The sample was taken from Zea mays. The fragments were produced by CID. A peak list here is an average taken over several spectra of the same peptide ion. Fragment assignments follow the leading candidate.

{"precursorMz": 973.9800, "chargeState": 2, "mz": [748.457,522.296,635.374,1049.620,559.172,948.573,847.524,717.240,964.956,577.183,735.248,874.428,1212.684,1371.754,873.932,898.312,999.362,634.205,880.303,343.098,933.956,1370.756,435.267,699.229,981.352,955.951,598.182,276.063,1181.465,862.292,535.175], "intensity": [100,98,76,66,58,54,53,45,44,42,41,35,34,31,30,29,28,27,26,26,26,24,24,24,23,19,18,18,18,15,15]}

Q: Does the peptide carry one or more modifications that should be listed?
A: Yes, this peptide carries carbamidomethylation on C3.

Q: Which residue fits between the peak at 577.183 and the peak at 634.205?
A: Difference 57.022, in line with glycine (G) (residue mass 57.021).

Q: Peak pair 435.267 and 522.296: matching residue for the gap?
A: gap=87.029; residue=serine (S); residue mass=87.032

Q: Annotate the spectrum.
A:
  435.267 y3
  522.296 y4
  635.374 y5
  748.457 y6
  847.524 y7
  948.573 y8
  1049.620 y9
  1212.684 y10
  1370.756 y12
  873.932 y15^2
  577.183 b5
  634.205 b6
  735.248 b7
  898.312 b8
  999.362 b9
  343.098 b3-H2O
  559.172 b5-H2O
  717.240 b7-H2O
  880.303 b8-H2O
  981.352 b9-H2O
  1181.465 b11-H2O
  964.956 p-H2O^2
  276.063 internal C[Carbamidomethyl]D
  874.428 y15^2 13C
  1371.754 y12 13C

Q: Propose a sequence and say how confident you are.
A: EAC[Carbamidomethyl]DTGTYTTVIISFLR
Confidence in the match: firm